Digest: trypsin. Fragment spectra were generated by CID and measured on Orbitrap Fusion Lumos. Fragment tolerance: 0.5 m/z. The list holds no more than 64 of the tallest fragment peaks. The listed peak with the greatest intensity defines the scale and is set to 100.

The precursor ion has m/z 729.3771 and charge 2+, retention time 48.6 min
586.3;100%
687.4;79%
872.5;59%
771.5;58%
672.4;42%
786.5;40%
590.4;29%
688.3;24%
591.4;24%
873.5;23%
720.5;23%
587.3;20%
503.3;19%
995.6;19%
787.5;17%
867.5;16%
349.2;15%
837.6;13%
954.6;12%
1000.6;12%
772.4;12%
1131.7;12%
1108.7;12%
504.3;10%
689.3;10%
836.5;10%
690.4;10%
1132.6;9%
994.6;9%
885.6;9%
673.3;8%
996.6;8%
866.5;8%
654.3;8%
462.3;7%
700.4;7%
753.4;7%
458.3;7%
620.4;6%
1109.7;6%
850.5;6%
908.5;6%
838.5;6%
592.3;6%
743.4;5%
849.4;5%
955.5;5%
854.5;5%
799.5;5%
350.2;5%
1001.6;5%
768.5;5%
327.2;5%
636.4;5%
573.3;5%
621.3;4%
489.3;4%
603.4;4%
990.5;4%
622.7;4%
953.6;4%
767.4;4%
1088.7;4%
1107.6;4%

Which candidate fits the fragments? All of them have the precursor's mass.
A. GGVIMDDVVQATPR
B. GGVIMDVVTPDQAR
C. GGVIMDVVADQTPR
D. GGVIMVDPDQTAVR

B, i.e. GGVIMDVVTPDQAR.

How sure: firm, 99%
Identified fragments: {"y5": 586.3, "y6": 687.4, "b9": 872.5, "b8": 771.5, "b7": 672.4, "y7": 786.5, "y6 isotope": 688.3, "b9 isotope": 873.5, "parent-H2O 2+": 720.5, "y5 isotope": 587.3, "y7 isotope": 787.5, "y8-H2O": 867.5, "y9": 1000.6, "b8 isotope": 772.4, "y10": 1131.7, "y10 isotope": 1132.6, "y8": 885.6, "b7 isotope": 673.3, "b7-H2O": 654.3, "b8-H2O": 753.4, "b5": 458.3, "b9-H2O": 854.5, "y9 isotope": 1001.6, "y7-H2O": 768.5, "b4": 327.2, "b6": 573.3, "y4": 489.3}